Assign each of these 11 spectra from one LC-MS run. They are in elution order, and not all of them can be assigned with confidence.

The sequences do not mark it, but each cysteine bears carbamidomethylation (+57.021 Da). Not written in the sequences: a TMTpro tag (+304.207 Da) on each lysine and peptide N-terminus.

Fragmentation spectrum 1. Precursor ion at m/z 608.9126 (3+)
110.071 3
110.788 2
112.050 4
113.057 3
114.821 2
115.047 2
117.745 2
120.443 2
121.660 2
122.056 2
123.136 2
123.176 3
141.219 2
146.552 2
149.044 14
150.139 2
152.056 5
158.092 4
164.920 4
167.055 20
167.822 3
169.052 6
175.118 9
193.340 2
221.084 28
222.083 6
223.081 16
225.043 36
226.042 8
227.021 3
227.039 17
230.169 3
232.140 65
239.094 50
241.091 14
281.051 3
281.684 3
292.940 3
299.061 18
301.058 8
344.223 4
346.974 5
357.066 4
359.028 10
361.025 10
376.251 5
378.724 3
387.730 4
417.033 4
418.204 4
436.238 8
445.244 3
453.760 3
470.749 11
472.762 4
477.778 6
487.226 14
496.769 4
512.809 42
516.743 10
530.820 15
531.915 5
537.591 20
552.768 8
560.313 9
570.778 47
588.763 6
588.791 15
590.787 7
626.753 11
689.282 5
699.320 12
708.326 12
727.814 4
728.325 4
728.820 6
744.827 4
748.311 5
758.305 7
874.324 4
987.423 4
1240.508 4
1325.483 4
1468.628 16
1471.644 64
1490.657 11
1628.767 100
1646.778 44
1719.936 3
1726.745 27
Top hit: AHSRDS(ph)SDS(ph)ADGR (90%)
Precursor mass error: -0.1 ppm | Backbone bonds with an ion: 6 of 12
Peak identities: 175.118 is y1 | 232.140 is y2 | 418.204 is y4 | 376.251 is b1 | 378.724 is b4++ | 436.238 is b5++ | 158.092 is y1-NH3 | 487.226 is y5-H3PO4 | 689.282 is y7-H3PO4 | 470.749 is b6-H3PO4++ | 748.311 is b11-H3PO4++ | 110.071 is imm. H

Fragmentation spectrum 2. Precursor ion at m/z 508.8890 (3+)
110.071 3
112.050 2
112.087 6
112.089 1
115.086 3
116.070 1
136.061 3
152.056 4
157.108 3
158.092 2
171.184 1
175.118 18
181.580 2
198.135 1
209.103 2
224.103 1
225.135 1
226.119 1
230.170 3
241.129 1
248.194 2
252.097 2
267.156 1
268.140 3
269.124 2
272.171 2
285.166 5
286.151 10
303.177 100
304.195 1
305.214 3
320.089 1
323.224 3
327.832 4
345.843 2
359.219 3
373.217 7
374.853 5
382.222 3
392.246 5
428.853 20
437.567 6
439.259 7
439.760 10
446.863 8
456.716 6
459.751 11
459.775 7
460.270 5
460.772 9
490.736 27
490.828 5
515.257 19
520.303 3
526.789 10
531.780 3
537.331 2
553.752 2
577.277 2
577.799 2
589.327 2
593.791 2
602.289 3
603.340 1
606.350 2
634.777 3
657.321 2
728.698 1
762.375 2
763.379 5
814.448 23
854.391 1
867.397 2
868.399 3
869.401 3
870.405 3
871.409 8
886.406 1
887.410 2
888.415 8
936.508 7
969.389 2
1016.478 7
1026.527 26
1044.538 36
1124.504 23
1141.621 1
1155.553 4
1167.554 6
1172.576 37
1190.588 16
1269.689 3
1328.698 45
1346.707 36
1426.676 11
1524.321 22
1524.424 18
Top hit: SQS(ph)RS(ph)PDQR (99%)
Precursor mass error: -0.2 ppm | Backbone bonds with an ion: 5 of 8
Peak identities: 175.118 is y1 | 303.177 is y2 | 515.257 is y4 | 392.246 is b1 | 520.303 is b2 | 157.108 is y1-H2O | 158.092 is y1-NH3 | 285.166 is y2-H2O | 286.151 is y2-NH3 | 589.327 is b3-H3PO4 | 373.217 is b4-H3PO4++ | 456.716 is b5-H3PO4++ | 1124.504 is b7-H3PO4 | 112.087 is imm. R-NH3 | 305.214 is whole tag

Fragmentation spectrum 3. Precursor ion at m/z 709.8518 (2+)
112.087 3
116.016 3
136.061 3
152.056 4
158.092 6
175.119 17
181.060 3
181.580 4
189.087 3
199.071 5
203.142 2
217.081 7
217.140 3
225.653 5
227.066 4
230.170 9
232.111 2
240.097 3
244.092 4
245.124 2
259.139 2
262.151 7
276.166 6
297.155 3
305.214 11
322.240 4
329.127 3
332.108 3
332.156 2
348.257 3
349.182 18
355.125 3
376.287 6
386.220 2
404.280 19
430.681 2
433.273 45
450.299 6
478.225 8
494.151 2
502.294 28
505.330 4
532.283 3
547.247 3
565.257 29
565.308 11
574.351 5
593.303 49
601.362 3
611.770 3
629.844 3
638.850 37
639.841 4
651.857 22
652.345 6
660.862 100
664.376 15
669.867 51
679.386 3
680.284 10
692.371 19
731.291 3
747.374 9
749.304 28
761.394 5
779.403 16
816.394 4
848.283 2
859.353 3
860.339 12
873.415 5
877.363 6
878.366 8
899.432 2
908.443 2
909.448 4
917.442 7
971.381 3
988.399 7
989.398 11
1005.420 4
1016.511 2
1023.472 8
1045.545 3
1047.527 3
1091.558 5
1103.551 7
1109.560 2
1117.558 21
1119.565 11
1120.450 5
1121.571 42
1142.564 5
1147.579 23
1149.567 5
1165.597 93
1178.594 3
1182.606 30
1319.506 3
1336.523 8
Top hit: VTS(ph)SQQQTR (98%)
Precursor mass error: +0.2 ppm | Backbone bonds with an ion: 6 of 8
Peak identities: 175.119 is y1 | 276.166 is y2 | 532.283 is y4 | 747.374 is y6 | 404.280 is b1 | 505.330 is b2 | 158.092 is y1-NH3 | 259.139 is y2-NH3 | 816.394 is y7-H3PO4 | 917.442 is y8-H3PO4 | 574.351 is b3-H3PO4 | 376.287 is a1 | 660.862 is p-H3PO4++ | 112.087 is imm. R-NH3 | 305.214 is whole tag

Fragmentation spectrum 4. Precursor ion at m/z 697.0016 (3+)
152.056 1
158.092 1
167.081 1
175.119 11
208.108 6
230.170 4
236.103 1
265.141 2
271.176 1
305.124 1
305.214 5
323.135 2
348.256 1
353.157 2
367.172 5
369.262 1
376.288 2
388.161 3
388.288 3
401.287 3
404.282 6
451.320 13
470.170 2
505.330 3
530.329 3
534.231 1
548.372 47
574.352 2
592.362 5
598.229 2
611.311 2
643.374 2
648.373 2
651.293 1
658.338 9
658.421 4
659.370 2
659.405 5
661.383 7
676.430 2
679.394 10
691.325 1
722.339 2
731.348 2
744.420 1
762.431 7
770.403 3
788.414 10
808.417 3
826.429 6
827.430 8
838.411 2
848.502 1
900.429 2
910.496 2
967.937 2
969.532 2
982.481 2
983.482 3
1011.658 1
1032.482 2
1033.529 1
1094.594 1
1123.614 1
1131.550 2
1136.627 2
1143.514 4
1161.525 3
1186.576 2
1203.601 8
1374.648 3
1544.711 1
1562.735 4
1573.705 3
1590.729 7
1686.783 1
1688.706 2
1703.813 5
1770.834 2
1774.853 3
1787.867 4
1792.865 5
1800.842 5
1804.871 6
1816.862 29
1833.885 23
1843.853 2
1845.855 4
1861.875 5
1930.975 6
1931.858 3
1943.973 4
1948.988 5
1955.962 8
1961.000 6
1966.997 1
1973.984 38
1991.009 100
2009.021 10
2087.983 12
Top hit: RSS(ph)GREEDEEELLR (85%) or RS(ph)SGREEDEEELLR (5%)
Precursor mass error: +1.0 ppm | Backbone bonds with an ion: 8 of 13
Peak identities (top candidate): 175.119 is y1 | 401.287 is y3 | 530.329 is y4 | 659.370 is y5 | 788.414 is y6 | 1032.482 is y8 | 1161.525 is y9 | 1374.648 is y11 | 651.293 is b8++ | 1688.706 is b11 | 158.092 is y1-NH3 | 271.176 is y2-NH3 | 770.403 is y6-H2O | 1143.514 is y9-H2O | 722.339 is y12-H3PO4++ | 1203.601 is b8-H3PO4 | 731.348 is b10-H3PO4++ | 1590.729 is b11-H3PO4 | 1703.813 is b12-H3PO4 | 691.325 is p-NH3+++ | 305.214 is whole tag

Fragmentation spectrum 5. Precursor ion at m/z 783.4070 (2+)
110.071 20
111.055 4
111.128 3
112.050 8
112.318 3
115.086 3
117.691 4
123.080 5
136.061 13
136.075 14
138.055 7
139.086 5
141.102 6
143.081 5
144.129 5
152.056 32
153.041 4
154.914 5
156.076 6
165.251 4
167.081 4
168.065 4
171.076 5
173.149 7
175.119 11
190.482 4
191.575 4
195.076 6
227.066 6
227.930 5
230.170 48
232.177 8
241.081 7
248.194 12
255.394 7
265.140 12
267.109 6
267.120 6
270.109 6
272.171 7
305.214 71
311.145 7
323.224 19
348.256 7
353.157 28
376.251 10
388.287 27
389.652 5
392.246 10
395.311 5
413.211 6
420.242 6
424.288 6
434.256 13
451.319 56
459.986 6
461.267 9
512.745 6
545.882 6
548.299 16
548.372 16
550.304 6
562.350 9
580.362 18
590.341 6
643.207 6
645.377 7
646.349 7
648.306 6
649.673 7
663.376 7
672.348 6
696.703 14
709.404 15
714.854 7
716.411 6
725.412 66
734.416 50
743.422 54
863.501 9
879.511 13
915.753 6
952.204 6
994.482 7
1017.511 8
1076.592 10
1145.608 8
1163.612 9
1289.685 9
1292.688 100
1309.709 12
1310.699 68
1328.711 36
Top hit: SS(ph)QGLEEK (98%)
Precursor mass error: -0.0 ppm | Backbone bonds with an ion: 5 of 7
Peak identities: 451.319 is y1 | 580.362 is y2 | 709.404 is y3 | 879.511 is y5 | 392.246 is b1 | 562.350 is y2-H2O | 1076.592 is y7-H3PO4 | 461.267 is b2-H3PO4 | 646.349 is b4-H3PO4 | 1017.511 is b7-H3PO4 | 734.416 is p-H3PO4++ | 305.214 is whole tag

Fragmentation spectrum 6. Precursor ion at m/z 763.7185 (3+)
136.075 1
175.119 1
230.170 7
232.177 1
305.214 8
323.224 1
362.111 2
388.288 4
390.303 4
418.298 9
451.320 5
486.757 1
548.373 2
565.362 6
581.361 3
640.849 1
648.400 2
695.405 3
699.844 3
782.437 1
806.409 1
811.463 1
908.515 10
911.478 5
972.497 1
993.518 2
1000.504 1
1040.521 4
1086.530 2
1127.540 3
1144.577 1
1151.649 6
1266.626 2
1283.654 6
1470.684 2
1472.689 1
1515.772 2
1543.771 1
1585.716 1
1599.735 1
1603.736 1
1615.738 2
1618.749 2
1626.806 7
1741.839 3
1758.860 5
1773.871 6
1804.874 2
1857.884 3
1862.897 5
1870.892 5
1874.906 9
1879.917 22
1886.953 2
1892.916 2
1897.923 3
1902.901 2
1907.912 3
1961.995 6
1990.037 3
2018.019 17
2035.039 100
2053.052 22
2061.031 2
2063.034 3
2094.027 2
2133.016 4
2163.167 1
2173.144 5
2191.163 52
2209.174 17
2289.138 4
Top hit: LYNSEESRPYT(ph)NK (99%)
Precursor mass error: +0.1 ppm | Backbone bonds with an ion: 10 of 12
Peak identities: 451.320 is y1 | 565.362 is y2 | 418.298 is b1 | 581.361 is b2 | 695.405 is b3 | 782.437 is b4 | 911.478 is b5 | 1040.521 is b6 | 1283.654 is b8 | 1543.771 is b10 | 648.400 is y3-H3PO4 | 811.463 is y4-H3PO4 | 908.515 is y5-H3PO4 | 1144.577 is y6-H2O | 1151.649 is y7-H3PO4 | 640.849 is y8-H3PO4++ | 1773.871 is y12-H3PO4 | 1266.626 is b8-NH3 | 1626.806 is b11-H3PO4 | 390.303 is a1 | 1515.772 is a10 | 2289.138 is p | 136.075 is imm. Y | 305.214 is whole tag

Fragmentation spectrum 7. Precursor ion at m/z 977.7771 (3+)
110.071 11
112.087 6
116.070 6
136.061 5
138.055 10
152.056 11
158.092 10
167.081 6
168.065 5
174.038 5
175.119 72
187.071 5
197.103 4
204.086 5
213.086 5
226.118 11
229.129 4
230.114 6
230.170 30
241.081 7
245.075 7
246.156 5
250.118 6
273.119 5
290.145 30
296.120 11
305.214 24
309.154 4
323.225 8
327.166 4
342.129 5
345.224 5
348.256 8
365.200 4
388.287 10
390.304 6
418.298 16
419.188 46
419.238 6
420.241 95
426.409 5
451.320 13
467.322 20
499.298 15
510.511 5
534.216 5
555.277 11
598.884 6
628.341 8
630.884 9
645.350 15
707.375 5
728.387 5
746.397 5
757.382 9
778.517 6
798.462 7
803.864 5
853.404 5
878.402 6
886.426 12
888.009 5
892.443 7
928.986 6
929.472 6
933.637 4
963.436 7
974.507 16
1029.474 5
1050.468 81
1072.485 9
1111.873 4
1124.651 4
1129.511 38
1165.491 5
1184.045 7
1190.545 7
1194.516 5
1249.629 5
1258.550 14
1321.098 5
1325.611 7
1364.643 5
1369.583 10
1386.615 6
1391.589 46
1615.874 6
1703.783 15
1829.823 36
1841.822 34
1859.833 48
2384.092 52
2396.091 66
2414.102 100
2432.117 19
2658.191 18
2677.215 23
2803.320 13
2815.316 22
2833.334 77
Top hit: DPQTLDSS(ph)VGRPEDSSLTQDEDR (60%) or DPQTLDS(ph)SVGRPEDSSLTQDEDR (35%)
Peak identities (top candidate): 175.119 is y1 | 290.145 is y2 | 419.188 is y3 | 534.216 is y4 | 963.436 is y8 | 1050.468 is y9 | 1165.491 is y10 | 1391.589 is y12 | 1703.783 is y15 | 420.241 is b1 | 645.350 is b3 | 746.397 is b4 | 974.507 is b6 | 158.092 is y1-NH3 | 273.119 is y2-NH3 | 1859.833 is y17-H3PO4 | 2414.102 is y22-H3PO4 | 728.387 is b4-H2O | 892.443 is b14-H3PO4++ | 1190.545 is b19-H2O++ | 309.154 is int. PQT-H2O | 327.166 is int. PQT | 342.129 is int. PED | 555.277 is int. PQTLD | 112.087 is imm. R-NH3 | 305.214 is whole tag

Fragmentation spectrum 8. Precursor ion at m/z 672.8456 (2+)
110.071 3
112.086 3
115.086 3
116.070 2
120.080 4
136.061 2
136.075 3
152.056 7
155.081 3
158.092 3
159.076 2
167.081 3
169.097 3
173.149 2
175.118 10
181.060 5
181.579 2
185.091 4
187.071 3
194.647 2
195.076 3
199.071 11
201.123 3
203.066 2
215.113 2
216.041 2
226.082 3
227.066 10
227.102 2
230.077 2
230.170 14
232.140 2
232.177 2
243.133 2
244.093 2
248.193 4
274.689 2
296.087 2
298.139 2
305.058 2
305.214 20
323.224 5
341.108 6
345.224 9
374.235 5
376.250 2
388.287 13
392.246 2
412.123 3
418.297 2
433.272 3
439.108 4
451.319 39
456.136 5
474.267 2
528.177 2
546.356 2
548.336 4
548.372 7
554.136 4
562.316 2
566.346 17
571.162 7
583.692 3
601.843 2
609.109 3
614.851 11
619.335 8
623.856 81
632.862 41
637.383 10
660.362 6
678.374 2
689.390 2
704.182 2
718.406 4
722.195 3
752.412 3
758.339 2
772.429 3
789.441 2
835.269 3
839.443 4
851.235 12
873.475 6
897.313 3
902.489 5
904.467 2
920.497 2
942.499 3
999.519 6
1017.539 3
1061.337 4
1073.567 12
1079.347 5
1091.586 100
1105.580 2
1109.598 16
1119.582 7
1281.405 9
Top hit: S(ph)TGQLELGR (90%) or ST(ph)GQLELGR (5%)
Precursor mass error: -0.3 ppm | Backbone bonds with an ion: 7 of 8
Peak identities (top candidate): 175.118 is y1 | 232.140 is y2 | 345.224 is y3 | 474.267 is y4 | 772.429 is y7 | 873.475 is y8 | 758.339 is b4 | 158.092 is y1-NH3 | 215.113 is y2-NH3 | 660.362 is b4-H3PO4 | 902.489 is b6-H3PO4 | 623.856 is p-H3PO4++ | 112.086 is imm. R-NH3 | 305.214 is whole tag

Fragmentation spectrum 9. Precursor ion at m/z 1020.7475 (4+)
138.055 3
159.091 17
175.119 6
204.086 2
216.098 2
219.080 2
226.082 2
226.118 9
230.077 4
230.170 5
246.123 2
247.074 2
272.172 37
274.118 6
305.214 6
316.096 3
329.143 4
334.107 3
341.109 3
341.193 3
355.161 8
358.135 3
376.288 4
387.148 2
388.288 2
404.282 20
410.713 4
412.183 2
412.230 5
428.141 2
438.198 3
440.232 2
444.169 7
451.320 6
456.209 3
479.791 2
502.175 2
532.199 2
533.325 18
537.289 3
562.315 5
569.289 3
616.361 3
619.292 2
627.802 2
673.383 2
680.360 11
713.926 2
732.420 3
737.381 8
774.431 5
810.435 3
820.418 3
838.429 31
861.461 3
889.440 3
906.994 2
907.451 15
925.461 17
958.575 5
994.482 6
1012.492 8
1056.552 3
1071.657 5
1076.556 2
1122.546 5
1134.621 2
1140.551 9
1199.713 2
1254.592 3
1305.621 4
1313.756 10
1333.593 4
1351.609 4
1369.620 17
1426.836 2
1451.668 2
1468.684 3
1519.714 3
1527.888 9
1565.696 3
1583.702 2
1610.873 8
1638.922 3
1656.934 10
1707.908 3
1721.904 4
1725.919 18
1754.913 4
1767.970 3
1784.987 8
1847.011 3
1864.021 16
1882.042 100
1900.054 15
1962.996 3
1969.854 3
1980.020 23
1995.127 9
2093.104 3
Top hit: VEM(ox)GTSSQNDVDMSWIPQETLNQINKAS(ph)PR (99%)
Precursor mass error: -0.4 ppm | Backbone bonds with an ion: 18 of 29
Peak identities: 175.119 is y1 | 272.172 is y2 | 1056.552 is y6 | 1754.913 is y12 | 1980.020 is y14 | 2093.104 is y15 | 404.282 is b1 | 533.325 is b2 | 680.360 is b3 | 737.381 is b4 | 838.429 is b5 | 925.461 is b6 | 1012.492 is b7 | 1140.551 is b8 | 1254.592 is b9 | 1369.620 is b10 | 1468.684 is b11 | 1583.702 is b12 | 341.193 is y3-H3PO4 | 412.230 is y4-H3PO4 | 958.575 is y6-H3PO4 | 479.791 is y6-H3PO4++ | 1071.657 is y7-H3PO4 | 1199.713 is y8-H3PO4 | 1313.756 is y9-H3PO4 | 1426.836 is y10-H3PO4 | 713.926 is y10-H3PO4++ | 1527.888 is y11-H3PO4 | 1656.934 is y12-H3PO4 | 1784.987 is y13-H3PO4 | 1882.042 is y14-H3PO4 | 1962.996 is y14-NH3 | 1995.127 is y15-H3PO4 | 1134.621 is y17-H3PO4++ | 616.361 is b3-CH4SO | 673.383 is b4-CH4SO | 774.431 is b5-CH4SO | 820.418 is b5-H2O | 861.461 is b6-CH4SO | 907.451 is b6-H2O | 994.482 is b7-H2O | 1076.556 is b8-CH4SO | 1122.546 is b8-H2O | 1305.621 is b10-CH4SO | 1351.609 is b10-H2O | 1451.668 is b11-NH3 | 1519.714 is b12-CH4SO | 1565.696 is b12-H2O | 1969.854 is b15-H2O | 376.288 is a1 | 810.435 is a5 | 216.098 is int. SQ | 219.080 is int. MS | 226.118 is int. PQ | 230.077 is int. ND | 246.123 is int. SW-CO | 247.074 is int. DM | 274.118 is int. SW | 316.096 is int. EM(ox)G-H2O | 329.143 is int. NDV | 334.107 is int. EM(ox)G | 355.161 is int. PQE | 358.135 is int. QND | 444.169 is int. NDVD | 456.209 is int. PQET | 569.289 is int. PQETL | 159.091 is imm. W | 305.214 is whole tag

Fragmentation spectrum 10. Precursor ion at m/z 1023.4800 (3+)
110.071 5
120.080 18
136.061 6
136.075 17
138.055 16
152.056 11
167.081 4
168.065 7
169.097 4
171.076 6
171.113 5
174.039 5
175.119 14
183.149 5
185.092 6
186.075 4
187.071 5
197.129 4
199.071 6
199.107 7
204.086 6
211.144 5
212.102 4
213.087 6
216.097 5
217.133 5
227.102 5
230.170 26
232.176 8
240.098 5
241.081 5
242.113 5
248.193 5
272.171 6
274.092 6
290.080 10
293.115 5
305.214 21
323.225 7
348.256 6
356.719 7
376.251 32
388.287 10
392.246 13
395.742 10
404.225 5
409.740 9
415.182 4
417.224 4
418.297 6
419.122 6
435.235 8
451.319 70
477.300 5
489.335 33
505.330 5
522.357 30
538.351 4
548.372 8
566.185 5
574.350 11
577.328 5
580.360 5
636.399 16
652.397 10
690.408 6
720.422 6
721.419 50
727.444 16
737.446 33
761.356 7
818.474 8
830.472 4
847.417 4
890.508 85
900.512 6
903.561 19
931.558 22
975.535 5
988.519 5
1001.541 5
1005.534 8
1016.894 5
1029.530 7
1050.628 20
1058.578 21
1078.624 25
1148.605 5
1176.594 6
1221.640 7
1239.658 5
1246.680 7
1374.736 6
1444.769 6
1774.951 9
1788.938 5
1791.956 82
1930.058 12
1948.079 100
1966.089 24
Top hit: ALYS(ph)PLFPTSECEECYTNAK (99%)
Precursor mass error: -0.8 ppm | Backbone bonds with an ion: 10 of 19
Peak identities: 451.319 is y1 | 522.357 is y2 | 636.399 is y3 | 737.446 is y4 | 900.512 is y5 | 376.251 is b1 | 489.335 is b2 | 652.397 is b3 | 1029.530 is b6 | 1176.594 is b7 | 505.330 is y2-NH3 | 720.422 is y4-NH3 | 721.419 is b4-H3PO4 | 818.474 is b5-H3PO4 | 931.558 is b6-H3PO4 | 1078.624 is b7-H3PO4 | 348.256 is a1 | 1001.541 is a6 | 1148.605 is a7 | 415.182 is int. PTSE | 419.122 is int. ECE | 120.080 is imm. F | 136.075 is imm. Y | 305.214 is whole tag

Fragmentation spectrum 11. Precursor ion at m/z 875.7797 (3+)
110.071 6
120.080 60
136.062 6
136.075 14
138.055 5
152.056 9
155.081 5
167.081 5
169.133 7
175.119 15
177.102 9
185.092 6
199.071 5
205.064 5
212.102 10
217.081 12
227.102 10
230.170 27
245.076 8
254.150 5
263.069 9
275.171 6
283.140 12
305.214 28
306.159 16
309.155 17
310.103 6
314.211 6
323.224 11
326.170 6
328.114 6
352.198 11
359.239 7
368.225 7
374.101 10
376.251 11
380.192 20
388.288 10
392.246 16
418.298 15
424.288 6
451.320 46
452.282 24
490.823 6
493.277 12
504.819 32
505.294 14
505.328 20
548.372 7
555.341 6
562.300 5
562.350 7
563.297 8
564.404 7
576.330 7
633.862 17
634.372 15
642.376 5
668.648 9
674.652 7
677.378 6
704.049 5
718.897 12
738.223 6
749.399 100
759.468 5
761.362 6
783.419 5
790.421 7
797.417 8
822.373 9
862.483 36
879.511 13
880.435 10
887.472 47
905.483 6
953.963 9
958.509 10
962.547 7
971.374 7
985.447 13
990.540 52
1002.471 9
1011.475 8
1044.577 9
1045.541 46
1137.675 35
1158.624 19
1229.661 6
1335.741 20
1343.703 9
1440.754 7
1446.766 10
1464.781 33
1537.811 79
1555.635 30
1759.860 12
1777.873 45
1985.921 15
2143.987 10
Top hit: SIEDLQPPNALSAPFTNS(ph)LAR (65%) or SIEDLQPPNALSAPFT(ph)NSLAR (30%)
Peak identities (top candidate): 175.119 is y1 | 359.239 is y3 | 985.447 is y8 | 392.246 is b1 | 505.328 is b2 | 634.372 is b3 | 749.399 is b4 | 862.483 is b5 | 990.540 is b6 | 790.421 is y7-H3PO4 | 887.472 is y8-H3PO4 | 958.509 is y9-H3PO4 | 1045.541 is y10-H3PO4 | 1158.624 is y11-H3PO4 | 1229.661 is y12-H3PO4 | 1343.703 is y13-H3PO4 | 1440.754 is y14-H3PO4 | 761.362 is y14-NH3++ | 1537.811 is y15-H3PO4 | 962.547 is a6 | 212.102 is int. PN | 217.081 is int. ED-CO | 245.076 is int. ED | 283.140 is int. PNA | 309.155 is int. PPN | 380.192 is int. PPNA | 493.277 is int. PPNAL | 120.080 is imm. F | 305.214 is whole tag

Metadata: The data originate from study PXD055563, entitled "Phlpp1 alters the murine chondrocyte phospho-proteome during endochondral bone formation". The sample was prepared from Mus musculus. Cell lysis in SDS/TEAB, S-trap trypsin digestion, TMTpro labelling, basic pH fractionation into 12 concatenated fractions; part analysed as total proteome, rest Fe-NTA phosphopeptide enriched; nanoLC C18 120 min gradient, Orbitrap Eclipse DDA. Experimental condition: material: chondrocytes; extract: phosphopeptide enriched (Fe-NTA); fraction: 12. Cleaved with trypsin.